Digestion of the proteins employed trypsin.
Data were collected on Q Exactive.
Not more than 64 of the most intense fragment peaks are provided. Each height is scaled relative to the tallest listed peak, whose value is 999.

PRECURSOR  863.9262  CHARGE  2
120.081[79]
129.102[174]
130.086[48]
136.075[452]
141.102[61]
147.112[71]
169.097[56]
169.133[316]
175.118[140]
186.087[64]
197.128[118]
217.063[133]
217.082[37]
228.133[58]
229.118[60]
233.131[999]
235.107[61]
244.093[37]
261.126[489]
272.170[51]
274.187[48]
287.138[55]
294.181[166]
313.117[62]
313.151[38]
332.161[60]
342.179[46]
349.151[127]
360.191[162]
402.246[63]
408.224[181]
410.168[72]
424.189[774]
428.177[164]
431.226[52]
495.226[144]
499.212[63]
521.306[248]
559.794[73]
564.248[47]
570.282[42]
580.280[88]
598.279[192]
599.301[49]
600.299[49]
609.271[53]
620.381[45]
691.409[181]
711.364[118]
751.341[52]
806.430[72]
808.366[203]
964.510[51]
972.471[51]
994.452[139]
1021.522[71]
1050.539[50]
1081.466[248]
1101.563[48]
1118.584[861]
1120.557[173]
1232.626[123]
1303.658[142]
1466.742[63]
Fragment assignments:
Imm-F: 120.081
y1-H2O: 129.102
y1-NH3: 130.086
Imm-Y: 136.075
y1: 147.112
int(AN): 186.087
b2-CH4SO: 197.128
int(IN): 228.133
a2: 233.131
int(YA): 235.107
b2: 261.126
y2: 294.181
int(PGSA): 313.151
int(YAN): 349.151
b3-CH4SO: 360.191
y3: 408.224
b3: 424.189
int(PGSAD): 428.177
b4-CH4SO: 431.226
b4: 495.226
int(PGSADA): 499.212
y4: 521.306
y11++: 559.794
b5: 609.271
y5: 620.381
y6: 691.409
y7: 806.430
y9: 964.510
y10: 1021.522
y11-NH3: 1101.563
y11: 1118.584
y12: 1232.626
y13: 1303.658
y14: 1466.742
Shortlist:
* M(+15.99)IYANPGSADAVINFK: 99%
Modifications: oxidation on M1
Theoretical neutral mass: 1725.8396 Da
Error: -1.0 ppm
Share of listed intensity explained: 70%
Backbone bonds with an ion: 13 of 15
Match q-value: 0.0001
Residues whose order the peaks leave open: M1-I2, S8-A9